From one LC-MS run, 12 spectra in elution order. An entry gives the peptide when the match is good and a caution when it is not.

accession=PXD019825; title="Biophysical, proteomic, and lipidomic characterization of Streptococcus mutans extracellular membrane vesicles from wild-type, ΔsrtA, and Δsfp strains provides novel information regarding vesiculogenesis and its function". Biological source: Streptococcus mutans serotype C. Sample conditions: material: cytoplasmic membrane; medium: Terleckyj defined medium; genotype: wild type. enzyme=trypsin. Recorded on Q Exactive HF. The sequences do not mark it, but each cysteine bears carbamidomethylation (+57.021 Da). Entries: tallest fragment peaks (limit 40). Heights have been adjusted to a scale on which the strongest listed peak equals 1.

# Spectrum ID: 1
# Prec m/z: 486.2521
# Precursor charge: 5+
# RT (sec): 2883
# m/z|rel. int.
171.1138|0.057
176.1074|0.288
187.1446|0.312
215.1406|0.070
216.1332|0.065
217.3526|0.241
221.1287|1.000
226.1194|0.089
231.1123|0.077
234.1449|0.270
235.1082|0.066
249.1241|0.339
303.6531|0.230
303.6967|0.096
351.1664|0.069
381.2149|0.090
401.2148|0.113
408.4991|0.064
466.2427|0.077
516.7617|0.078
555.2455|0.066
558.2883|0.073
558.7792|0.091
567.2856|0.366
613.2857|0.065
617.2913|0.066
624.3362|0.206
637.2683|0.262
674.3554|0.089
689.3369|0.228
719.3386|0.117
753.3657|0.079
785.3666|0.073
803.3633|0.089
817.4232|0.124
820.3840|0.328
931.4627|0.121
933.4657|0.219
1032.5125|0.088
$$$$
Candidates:
  TFEKENAIFTITTNKGNHFSK 99%
Molecular formula: C109H167N29O34
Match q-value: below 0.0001
From protein: Ferredoxin--NADP reductase (SMU_869, Q8DUN5)
Residues: 99-119
Stretches of unproven order: T1-F2, E3-A7, T10-I11, G16-H18, S20-K21
Identified fragments: 187.1446 [int(TI-CO)] | 215.1406 [int(TI)] | 216.1332 [y2-H2O] | 221.1287 [a2] | 231.1123 [b2-H2O] | 234.1449 [y2] | 235.1082 [int(FS)] | 249.1241 [b2] | 381.2149 [y3] | 401.2148 [int(TNKG)] | 466.2427 [y8(2+)] | 516.7617 [y9(2+)] | 558.2883 [y10-H2O(2+)] | 558.7792 [y10-NH3(2+)] | 567.2856 [y10(2+)] | 617.2913 [b5-H2O] | 674.3554 [y12(2+)] | 689.3369 [y6] | 803.3633 [b7-NH3] | 817.4232 [y7] | 820.3840 [b7] | 931.4627 [y8] | 933.4657 [b8] | 1032.5125 [y9]

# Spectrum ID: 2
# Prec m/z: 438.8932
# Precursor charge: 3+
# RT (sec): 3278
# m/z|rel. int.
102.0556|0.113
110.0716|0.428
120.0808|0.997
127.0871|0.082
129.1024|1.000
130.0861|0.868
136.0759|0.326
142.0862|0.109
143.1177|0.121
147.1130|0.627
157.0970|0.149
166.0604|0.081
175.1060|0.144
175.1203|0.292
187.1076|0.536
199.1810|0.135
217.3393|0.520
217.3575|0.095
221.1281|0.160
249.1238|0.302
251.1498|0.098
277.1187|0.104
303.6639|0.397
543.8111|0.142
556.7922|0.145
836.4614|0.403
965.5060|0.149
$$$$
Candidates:
  TTFEAIRDSFK 90%
Molecular formula: C59H91N15O19
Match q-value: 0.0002
From protein: Chromosome partition protein Smc (smc, A0AAX1K2Y6)
Residues: 1029-1039
Stretches of unproven order: A5-F10
Identified fragments: 102.0556 [immonium E] | 120.0808 [immonium F] | 129.1024 [y1-H2O] | 130.0861 [y1-NH3] | 147.1130 [y1] | 175.1060 [a2] | 556.7922 [y9(2+)] | 836.4614 [y7] | 965.5060 [y8]

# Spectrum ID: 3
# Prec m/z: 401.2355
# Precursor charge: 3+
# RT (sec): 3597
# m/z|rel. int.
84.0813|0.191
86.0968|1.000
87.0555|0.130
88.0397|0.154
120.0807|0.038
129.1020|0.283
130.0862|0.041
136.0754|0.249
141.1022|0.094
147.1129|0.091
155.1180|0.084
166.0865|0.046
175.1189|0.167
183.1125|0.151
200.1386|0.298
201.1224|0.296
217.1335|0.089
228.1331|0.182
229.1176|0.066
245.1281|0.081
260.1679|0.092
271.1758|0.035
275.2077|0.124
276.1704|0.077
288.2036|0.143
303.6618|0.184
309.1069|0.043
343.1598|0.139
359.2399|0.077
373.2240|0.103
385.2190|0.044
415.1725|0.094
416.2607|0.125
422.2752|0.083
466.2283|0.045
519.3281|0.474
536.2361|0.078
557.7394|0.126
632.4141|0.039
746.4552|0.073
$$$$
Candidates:
  NLDLNIPFKK 99%
Molecular formula: C56H92N14O15
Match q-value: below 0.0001
From protein: DNA-directed RNA polymerase subunit beta' (rpoC, Q8DS47)
Residues: 609-618
Stretches of unproven order: N1-L2
Identified fragments: 84.0813 [immonium K-NH3] | 86.0968 [immonium L/I] | 87.0555 [a1] | 88.0397 [immonium D] | 120.0807 [immonium F] | 129.1020 [y1-H2O] | 130.0862 [y1-NH3] | 147.1129 [y1] | 200.1386 [a2] | 201.1224 [int(LD-CO)] | 217.1335 [int(PF-CO)] | 228.1331 [b2] | 229.1176 [int(LD)] | 245.1281 [int(PF)] | 260.1679 [y4(2+)] | 275.2077 [y2] | 276.1704 [int(FK)] | 343.1598 [b3] | 373.2240 [int(PFK)] | 422.2752 [y3] | 519.3281 [y4] | 632.4141 [y5] | 746.4552 [y6]

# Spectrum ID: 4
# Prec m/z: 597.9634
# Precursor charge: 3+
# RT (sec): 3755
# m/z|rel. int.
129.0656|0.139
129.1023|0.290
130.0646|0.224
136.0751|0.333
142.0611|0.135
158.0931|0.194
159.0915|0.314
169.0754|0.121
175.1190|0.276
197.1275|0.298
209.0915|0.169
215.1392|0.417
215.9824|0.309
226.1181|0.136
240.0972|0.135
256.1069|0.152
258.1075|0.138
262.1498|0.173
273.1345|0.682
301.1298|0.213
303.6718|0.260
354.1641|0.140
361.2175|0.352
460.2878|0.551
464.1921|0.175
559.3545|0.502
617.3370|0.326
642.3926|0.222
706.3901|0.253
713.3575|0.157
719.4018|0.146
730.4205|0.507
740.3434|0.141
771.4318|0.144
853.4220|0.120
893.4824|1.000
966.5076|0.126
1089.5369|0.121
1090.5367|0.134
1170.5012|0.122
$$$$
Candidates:
  EIEQLTNEEM(ox)VVVSR 90%
Molecular formula: C74H126N20O29S
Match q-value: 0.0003
From protein: Phosphoenolpyruvate carboxylase (ppc, Q8DV10)
Residues: 60-74
Stretches of unproven order: E1-E9
Identified fragments: 158.0931 [y1-NH3] | 175.1190 [y1] | 215.1392 [a2] | 262.1498 [y2] | 354.1641 [b3-H2O] | 361.2175 [y3] | 460.2878 [y4] | 559.3545 [y5] | 642.3926 [y6-CH4SO] | 706.3901 [y6] | 771.4318 [y7-CH4SO]

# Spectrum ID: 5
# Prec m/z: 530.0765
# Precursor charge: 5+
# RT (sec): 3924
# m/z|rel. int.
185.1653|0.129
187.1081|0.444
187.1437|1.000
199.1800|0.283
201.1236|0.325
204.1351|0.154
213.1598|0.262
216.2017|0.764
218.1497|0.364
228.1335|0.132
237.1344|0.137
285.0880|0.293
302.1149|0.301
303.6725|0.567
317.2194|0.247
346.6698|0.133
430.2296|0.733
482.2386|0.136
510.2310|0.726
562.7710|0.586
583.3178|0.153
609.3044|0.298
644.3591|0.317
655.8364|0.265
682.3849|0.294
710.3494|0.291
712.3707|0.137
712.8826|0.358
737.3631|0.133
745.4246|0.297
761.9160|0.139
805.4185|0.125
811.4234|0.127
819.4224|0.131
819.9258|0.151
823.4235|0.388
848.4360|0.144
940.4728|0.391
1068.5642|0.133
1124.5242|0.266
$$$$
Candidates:
  DKEHVTIWDVINQKEEVEHVAK 99%
Molecular formula: C117H184N32O38
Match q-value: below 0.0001
From protein: ATP-dependent helicase/deoxyribonuclease subunit B (rexB, Q8DT75)
Residues: 292-313
Stretches of unproven order: D1-H4, N12-Q13, E18-H19, A21-K22
Identified fragments: 185.1653 [int(VI-CO)] | 201.1236 [y2-NH3] | 213.1598 [int(VI)] | 218.1497 [y2] | 228.1335 [y6(3+)] | 237.1344 [int(HV)] | 302.1149 [int(WD)] | 317.2194 [y3] | 346.6698 [b6-H2O(2+)] | 510.2310 [b4] | 562.7710 [b9(2+)] | 583.3178 [y5] | 609.3044 [b5] | 655.8364 [y11(2+)] | 682.3849 [y6] | 710.3494 [b6] | 712.3707 [y12(2+)] | 761.9160 [y13(2+)] | 805.4185 [b7-H2O] | 811.4234 [y7] | 819.4224 [y14(2+)] | 819.9258 [y14(2+)+i] | 823.4235 [b7] | 940.4728 [y8] | 1068.5642 [y9] | 1124.5242 [b9]

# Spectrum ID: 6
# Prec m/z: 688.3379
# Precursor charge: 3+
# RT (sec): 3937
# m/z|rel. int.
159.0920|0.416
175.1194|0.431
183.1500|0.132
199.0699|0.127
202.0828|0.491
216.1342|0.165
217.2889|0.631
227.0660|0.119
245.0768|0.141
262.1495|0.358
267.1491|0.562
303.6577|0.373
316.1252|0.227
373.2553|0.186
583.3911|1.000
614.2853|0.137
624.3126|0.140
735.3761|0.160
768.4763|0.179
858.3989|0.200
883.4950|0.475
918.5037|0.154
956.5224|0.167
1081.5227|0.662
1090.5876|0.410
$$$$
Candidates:
  SNNLGGFEGGM(ox)TNGQPIVVR 90%
Molecular formula: C86H139N27O30S
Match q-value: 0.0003
From protein: Chorismate synthase (aroC, Q8DUW1)
Residues: 288-307
Stretches of unproven order: S1-N2, L4-N13, G14-Q15, P16-I17
Identified fragments: 175.1194 [y1] | 202.0828 [b2] | 316.1252 [b3] | 373.2553 [y3] | 583.3911 [y5] | 768.4763 [y7]

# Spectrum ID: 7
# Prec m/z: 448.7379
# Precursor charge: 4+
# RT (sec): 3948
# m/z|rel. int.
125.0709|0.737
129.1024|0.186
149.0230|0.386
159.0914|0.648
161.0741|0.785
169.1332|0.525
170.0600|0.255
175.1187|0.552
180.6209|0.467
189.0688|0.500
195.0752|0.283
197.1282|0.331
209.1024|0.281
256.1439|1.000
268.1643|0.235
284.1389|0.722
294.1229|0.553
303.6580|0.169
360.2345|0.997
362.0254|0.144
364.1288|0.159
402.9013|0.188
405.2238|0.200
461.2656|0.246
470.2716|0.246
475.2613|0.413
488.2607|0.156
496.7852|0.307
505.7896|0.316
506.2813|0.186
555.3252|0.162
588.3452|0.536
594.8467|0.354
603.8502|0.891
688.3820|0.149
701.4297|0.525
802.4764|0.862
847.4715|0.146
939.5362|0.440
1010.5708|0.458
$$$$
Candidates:
  GMNPWPVAHTLLDGKR 99%
Molecular formula: C80H126N24O21S
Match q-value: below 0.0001
From protein: Methionyl-tRNA formyltransferase (fmt, Q8DVK4)
Residues: 227-242
Stretches of unproven order: G1-M2, N3-W5, G14-K15
Identified fragments: 159.0914 [y4(3+)] | 161.0741 [a2] | 169.1332 [int(PV-CO)] | 175.1187 [y1] | 180.6209 [y3(2+)] | 189.0688 [b2] | 197.1282 [int(PV)] | 209.1024 [int(AH)] | 256.1439 [int(PW-CO)] | 268.1643 [y7(3+)] | 284.1389 [int(PW)] | 360.2345 [y3] | 402.9013 [y11(3+)] | 405.2238 [int(PVAH)] | 461.2656 [y8-H2O(2+)] | 470.2716 [y8(2+)] | 475.2613 [y4] | 496.7852 [y9-H2O(2+)] | 505.7896 [y9(2+)] | 555.3252 [y10(2+)] | 588.3452 [y5] | 594.8467 [y11-H2O(2+)] | 603.8502 [y11(2+)] | 688.3820 [y12-NH3(2+)] | 701.4297 [y6] | 802.4764 [y7] | 939.5362 [y8] | 1010.5708 [y9]

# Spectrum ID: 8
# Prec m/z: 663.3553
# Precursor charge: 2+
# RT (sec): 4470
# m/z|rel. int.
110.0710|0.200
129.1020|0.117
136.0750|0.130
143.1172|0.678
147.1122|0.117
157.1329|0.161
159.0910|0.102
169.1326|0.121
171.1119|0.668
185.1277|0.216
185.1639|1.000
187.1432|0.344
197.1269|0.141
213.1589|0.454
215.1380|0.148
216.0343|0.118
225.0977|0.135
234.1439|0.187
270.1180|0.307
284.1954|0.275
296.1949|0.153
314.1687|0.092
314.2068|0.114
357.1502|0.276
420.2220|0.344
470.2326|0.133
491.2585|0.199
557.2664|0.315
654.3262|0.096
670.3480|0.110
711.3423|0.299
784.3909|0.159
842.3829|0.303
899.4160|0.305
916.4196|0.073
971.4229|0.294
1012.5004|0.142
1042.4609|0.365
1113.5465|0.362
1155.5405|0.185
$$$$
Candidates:
  VITLDNLSLSHN 99%
Molecular formula: C57H96N16O20
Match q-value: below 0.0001
From protein: Ferrous iron transport protein B (feoB, A0AAX1K0S7)
Residues: 705-716
Stretches of unproven order: V1-I2, H11-N12
Identified fragments: 110.0710 [immonium H] | 185.1639 [a2] | 187.1432 [int(IT-CO)] | 197.1269 [int(IT-H2O)] | 213.1589 [b2] | 215.1380 [int(IT)] | 225.0977 [int(SH)] | 270.1180 [y2] | 296.1949 [b3-H2O] | 314.2068 [b3] | 357.1502 [y3] | 470.2326 [y4] | 557.2664 [y5] | 670.3480 [y6] | 784.3909 [y7] | 899.4160 [y8] | 1012.5004 [y9] | 1113.5465 [y10]
Probably mixed in: AVLAEMGYAWSK, charge 2, m/z 663.33; its peaks: 147.1122 [y1] | 171.1119 [b2] | 234.1439 [y2] | 284.1954 [b3] | 420.2220 [y3] | 491.2585 [y4] | 711.3423 [y6] | 842.3829 [y7] | 971.4229 [y8] | 1042.4609 [y9] | 1155.5405 [y10]

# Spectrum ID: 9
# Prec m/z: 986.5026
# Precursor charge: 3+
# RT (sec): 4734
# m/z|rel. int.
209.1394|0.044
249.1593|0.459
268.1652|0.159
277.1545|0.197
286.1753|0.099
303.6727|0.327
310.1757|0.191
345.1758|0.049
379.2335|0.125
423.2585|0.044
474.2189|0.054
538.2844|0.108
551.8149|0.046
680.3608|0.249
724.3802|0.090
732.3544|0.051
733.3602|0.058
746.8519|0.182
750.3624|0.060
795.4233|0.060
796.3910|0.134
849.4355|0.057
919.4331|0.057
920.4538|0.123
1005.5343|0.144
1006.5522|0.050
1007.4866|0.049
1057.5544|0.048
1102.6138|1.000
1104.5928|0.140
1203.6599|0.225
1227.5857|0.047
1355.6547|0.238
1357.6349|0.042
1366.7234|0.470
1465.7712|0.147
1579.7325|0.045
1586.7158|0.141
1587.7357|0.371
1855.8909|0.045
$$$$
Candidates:
  YITDKEVASGYQHVYTPPIASVDLYK 99%
Molecular formula: C137H205N31O42
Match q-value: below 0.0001
From protein: Threonine--tRNA ligase (thrS, Q8DT12)
Residues: 280-305
Stretches of unproven order: Y1-I2, T3-E6, A8-S9, G10-Y11, P17-I19, S21-V22, Y25-K26
Identified fragments: 249.1593 [a2] | 277.1545 [b2] | 310.1757 [y2] | 345.1758 [int(TDK)] | 379.2335 [int(PPIA)] | 423.2585 [y3] | 474.2189 [int(TDKE)] | 538.2844 [y4] | 551.8149 [y10(2+)] | 724.3802 [y6] | 732.3544 [b6-H2O] | 746.8519 [b13(2+)] | 750.3624 [b6] | 795.4233 [y7] | 796.3910 [b14(2+)] | 849.4355 [b7] | 919.4331 [b16-H2O(2+)] | 1007.4866 [b9] | 1102.6138 [y10] | 1203.6599 [y11] | 1227.5857 [b11] | 1355.6547 [b12] | 1366.7234 [y12] | 1465.7712 [y13] | 1855.8909 [b16]

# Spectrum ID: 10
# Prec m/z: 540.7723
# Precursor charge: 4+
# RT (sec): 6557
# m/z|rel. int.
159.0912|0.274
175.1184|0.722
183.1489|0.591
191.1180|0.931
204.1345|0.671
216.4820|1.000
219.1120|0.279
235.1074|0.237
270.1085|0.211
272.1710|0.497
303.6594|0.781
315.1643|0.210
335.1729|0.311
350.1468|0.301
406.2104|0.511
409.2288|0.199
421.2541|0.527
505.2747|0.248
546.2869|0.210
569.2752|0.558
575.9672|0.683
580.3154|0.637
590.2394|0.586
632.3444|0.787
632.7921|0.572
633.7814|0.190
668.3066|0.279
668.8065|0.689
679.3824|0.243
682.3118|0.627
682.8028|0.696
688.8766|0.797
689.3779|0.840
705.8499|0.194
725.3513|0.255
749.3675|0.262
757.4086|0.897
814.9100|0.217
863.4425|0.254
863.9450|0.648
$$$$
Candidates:
  FATDPDHIIESLREDFVR 90%
Molecular formula: C96H146N26O31
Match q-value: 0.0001
From protein: Chromosome partition protein Smc (smc, A0AAX1K2Y6)
Residues: 370-387
Stretches of unproven order: F1-A2, T3-D4, P5-D6, I8-D15, F16-V17
Identified fragments: 175.1184 [y1] | 191.1180 [a2] | 219.1120 [b2] | 350.1468 [int(PDH)] | 421.2541 [y3] | 505.2747 [y12(3+)] | 575.9672 [y14(3+)] | 688.8766 [y11(2+)] | 689.3779 [y11(2+)+i] | 757.4086 [y12(2+)] | 863.4425 [y14(2+)]

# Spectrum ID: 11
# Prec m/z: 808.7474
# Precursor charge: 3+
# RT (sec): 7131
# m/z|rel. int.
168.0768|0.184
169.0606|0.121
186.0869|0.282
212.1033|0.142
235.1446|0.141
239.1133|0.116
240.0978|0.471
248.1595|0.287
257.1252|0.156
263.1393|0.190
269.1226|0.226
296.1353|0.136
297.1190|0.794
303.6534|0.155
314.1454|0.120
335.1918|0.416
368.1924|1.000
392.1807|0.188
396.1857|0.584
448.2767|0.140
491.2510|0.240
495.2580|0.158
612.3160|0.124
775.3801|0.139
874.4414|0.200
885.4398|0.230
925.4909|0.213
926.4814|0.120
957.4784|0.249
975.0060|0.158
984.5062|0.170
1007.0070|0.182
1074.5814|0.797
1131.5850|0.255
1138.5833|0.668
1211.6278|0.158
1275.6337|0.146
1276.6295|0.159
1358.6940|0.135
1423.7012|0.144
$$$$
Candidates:
  QGAGVVYLDVFHPDIM(ox)AFLSTK 90%
Molecular formula: C112H170N26O32S
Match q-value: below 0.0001
From protein: Ribonucleoside-diphosphate reductase (nrdE, A0AAX1K5T3)
Residues: 246-267
Stretches of unproven order: Q1-G2, V5-F11, P13-F18, T21-K22
Identified fragments: 168.0768 [b2-H2O] | 169.0606 [b2-NH3] | 186.0869 [b2] | 235.1446 [int(VY-CO)] | 239.1133 [b3-H2O] | 240.0978 [b3-NH3] | 248.1595 [y2] | 257.1252 [b3] | 263.1393 [int(VY)] | 296.1353 [b4-H2O] | 297.1190 [b4-NH3] | 314.1454 [b4] | 335.1918 [y3] | 392.1807 [int(YLD)] | 396.1857 [b5-NH3] | 448.2767 [y4] | 491.2510 [int(VYLD)] | 495.2580 [b6-NH3] | 885.4398 [b9-H2O] | 984.5062 [b10-H2O] | 1074.5814 [y10-CH4SO] | 1131.5850 [b11-H2O] | 1138.5833 [y10] | 1275.6337 [y11] | 1276.6295 [y11+i]

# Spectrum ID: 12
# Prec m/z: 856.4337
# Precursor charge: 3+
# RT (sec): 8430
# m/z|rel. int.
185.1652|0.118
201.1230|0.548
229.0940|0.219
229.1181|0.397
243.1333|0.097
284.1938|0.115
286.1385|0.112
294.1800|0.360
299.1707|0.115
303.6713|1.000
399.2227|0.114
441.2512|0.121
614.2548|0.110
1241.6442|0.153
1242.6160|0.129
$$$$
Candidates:
  GILDLSESNPYHNLSIMELFFK 60%
Identified fragments: 284.1938 [b3] | 294.1800 [y2] | 399.2227 [b4] | 441.2512 [y3] | 1241.6442 [y10]